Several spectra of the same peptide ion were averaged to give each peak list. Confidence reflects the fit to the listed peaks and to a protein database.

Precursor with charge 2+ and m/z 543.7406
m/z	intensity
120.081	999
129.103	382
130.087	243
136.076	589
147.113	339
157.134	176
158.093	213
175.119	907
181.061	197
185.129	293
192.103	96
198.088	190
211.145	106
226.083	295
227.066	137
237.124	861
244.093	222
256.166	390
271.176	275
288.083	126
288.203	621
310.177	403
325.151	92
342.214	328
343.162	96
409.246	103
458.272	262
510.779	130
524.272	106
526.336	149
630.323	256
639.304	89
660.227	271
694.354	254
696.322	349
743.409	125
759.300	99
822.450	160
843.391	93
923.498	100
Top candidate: QDFGDDVYK, probability 99%
Mods: none; Chemical formula: C48H67N11O18; Theoretical neutral mass: 1085.4666 Da; Explained intensity: 44%; Bonds covered: 7 of 8; Order not fixed by the main ion series: Q1-D2
Fragment matches: 120.081 = imm(F), 136.076 = imm(Y), 310.177 = y2, 129.103 = y1-H2O, 696.322 = y6, 147.113 = y1, 226.083 = b2-H2O, 660.227 = b6-H2O, 130.087 = y1-NH3, 244.093 = b2, 227.066 = b2-NH3, 288.083 = int GDD, 524.272 = y4, 409.246 = y3, 759.300 = b7-H2O, 843.391 = y7, 639.304 = y5

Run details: The sample analysed here came from Escherichia coli. Fragmentation was carried out by HCD.